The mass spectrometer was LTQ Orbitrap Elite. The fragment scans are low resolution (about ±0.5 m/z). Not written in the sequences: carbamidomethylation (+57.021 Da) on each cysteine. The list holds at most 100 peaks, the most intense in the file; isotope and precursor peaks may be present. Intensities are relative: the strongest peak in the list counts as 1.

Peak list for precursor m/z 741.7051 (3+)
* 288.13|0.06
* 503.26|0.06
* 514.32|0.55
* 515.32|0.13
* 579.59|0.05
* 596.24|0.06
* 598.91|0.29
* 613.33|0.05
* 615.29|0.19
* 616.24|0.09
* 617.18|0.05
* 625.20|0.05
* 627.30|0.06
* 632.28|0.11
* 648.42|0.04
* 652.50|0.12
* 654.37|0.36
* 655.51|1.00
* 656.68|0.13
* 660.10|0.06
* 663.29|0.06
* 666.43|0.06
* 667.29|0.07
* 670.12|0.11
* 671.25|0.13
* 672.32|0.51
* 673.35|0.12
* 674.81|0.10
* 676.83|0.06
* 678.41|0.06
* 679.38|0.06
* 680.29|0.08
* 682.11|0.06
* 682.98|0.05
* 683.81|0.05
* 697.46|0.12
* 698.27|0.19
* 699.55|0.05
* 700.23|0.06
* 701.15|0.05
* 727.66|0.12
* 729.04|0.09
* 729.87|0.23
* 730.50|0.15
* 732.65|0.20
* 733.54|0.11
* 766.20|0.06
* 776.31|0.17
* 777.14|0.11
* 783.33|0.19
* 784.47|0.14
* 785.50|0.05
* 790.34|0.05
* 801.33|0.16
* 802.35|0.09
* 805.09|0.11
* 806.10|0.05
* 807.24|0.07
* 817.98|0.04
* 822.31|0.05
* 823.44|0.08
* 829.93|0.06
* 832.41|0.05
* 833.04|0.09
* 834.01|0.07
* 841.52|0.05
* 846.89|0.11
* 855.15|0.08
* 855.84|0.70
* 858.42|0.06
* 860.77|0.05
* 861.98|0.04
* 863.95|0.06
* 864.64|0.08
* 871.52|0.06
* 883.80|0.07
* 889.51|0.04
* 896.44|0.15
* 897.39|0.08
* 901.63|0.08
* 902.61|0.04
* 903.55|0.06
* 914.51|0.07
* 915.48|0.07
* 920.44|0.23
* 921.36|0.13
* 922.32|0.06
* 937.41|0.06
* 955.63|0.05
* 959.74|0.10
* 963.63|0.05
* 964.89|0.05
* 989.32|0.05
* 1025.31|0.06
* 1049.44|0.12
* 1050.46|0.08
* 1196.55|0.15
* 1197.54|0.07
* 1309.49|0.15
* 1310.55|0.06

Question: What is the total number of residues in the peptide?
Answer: It has 19 residues.

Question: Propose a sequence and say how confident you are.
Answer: LNS(+79.97)NNALIEFLLEGTPEIR
How sure: 99%

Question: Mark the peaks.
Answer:
* 655.51 = b11(2+)
* 855.84 = b15(2+)
* 514.32 = y4 or y9(2+)
* 672.32 = y6
* 654.37 = y6-H2O
* 598.91 = b10(2+)
* 920.44 = b8
* 783.33 = y7-H2O
* 615.29 = y5
* 776.31 = b13(2+)
* 801.33 = y7
* 896.44 = y8-H2O
* 1309.49 = b11
* 1196.55 = b10
* 921.36 = b8 isotope
* 652.50 = y11(2+)
* 673.35 = y6 isotope
* 727.66 = b13-H3PO4(2+)
* 1049.44 = b9
* 805.09 = b14(2+)
* 616.24 = y5 isotope
* 802.35 = y7 isotope
* 1050.46 = b9 isotope
* 897.39 = y8-H2O isotope
* 855.15 = b16-H3PO4(2+)
* 807.24 = b7
* 1197.54 = b10 isotope
* 914.51 = y8
* 288.13 = y2
* 596.24 = b6-H3PO4
* 1310.55 = b11 isotope
* 822.31 = b8-H3PO4

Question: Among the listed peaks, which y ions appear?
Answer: y2, y5, y6, y7, y8 and y11.

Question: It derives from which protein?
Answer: Conserved oligomeric Golgi complex subunit 3 (Cog3, Q8CI04), residues 653 to 671.

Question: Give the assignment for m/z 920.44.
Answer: At m/z 920.44: b8, corresponding to the first 8 residues (LNSNNALI), charge 1+.

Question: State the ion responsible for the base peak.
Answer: m/z: 655.51 | Ion: b11(2+) | Description: the first 11 residues (LNSNNALIEFL), charge 2+